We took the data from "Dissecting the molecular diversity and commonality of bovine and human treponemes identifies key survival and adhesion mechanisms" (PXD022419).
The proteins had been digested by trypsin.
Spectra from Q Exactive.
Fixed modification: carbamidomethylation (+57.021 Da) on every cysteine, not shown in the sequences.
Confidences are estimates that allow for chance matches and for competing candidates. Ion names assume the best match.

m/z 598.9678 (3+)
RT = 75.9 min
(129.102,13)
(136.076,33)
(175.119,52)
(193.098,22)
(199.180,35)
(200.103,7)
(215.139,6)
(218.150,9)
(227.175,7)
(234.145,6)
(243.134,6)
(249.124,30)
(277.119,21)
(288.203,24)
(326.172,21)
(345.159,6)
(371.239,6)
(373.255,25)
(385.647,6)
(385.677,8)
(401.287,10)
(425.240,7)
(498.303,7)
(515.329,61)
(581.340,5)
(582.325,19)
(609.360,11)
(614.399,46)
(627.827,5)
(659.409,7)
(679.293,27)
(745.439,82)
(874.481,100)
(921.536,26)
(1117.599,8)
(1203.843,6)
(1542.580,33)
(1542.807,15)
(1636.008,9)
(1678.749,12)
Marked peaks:
* 874.481 = y7
* 745.439 = y6
* 515.329 = y4
* 175.119 = y1
* 614.399 = y5
* 199.180 = internal LI-CO
* 136.076 = imm Y
* 288.203 = y2
* 193.098 = a2
* 401.287 = y3
* 227.175 = internal LI
* 498.303 = y4-NH3
* 345.159 = internal CAL
* 215.139 = internal IE-CO
* 243.134 = internal IE
Ranked matches:
1) GYDCALGAIEMVNLIR [probable, 90%]
Molecular formula: C77H127N21O24S2 | Explained intensity: 59%